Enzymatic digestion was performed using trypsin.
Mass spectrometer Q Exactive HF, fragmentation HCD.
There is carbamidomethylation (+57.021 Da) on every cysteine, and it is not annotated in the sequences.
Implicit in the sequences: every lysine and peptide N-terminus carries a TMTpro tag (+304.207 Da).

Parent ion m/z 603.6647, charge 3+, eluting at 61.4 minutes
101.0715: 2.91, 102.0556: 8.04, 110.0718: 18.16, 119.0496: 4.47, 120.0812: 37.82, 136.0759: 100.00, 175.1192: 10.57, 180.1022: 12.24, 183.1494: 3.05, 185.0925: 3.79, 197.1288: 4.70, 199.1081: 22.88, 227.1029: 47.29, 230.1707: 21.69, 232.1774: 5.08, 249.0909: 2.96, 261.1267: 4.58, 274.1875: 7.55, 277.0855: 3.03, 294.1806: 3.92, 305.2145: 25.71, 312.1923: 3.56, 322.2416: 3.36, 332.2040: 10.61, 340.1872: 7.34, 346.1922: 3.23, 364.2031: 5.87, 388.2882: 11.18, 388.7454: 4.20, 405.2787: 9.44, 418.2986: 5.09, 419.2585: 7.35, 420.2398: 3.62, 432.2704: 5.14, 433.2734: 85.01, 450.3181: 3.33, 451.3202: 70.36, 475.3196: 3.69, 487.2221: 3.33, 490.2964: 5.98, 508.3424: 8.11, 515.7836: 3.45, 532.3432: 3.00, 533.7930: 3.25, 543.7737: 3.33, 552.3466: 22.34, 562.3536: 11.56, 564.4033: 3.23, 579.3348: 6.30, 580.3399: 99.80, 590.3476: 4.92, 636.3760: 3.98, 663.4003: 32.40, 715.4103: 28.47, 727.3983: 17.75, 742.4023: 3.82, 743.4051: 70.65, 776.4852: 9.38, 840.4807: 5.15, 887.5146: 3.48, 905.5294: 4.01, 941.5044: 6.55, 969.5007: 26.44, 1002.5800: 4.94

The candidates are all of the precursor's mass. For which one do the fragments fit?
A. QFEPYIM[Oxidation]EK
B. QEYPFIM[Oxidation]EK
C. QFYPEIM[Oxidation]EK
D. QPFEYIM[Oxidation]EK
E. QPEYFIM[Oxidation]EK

C - QFYPEIM[Oxidation]EK. Number of matched b and y ions: 7 for A, 6 for B, 9 for C, 6 for D and 6 for E.

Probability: 0.99
Labelled peaks: y1 (451.3202), y3 (727.3983), y3++ (364.2031), y4 (840.4807), y6++ (533.7930), b1 (433.2734), b2 (580.3399), b3 (743.4051), b5 (969.5007), y2-H2O (562.3536), y3-CH4SO (663.4003), y3-CH4SO++ (332.2040), y4-CH4SO (776.4852), y5-CH4SO (905.5294), y6-CH4SO (1002.5800), a1 (405.2787), a2 (552.3466), a3 (715.4103), a5 (941.5044), int PE-CO (199.1081), int PE (227.1029), int M[Oxidation]E-CO (249.0909), int IM[Oxidation] (261.1267), int M[Oxidation]E (277.0855), int PEI (340.1872), int PEIM[Oxidation] (487.2221), immonium Q (101.0715), immonium E (102.0556), immonium F (120.0812), immonium Y (136.0759), intact tag (305.2145)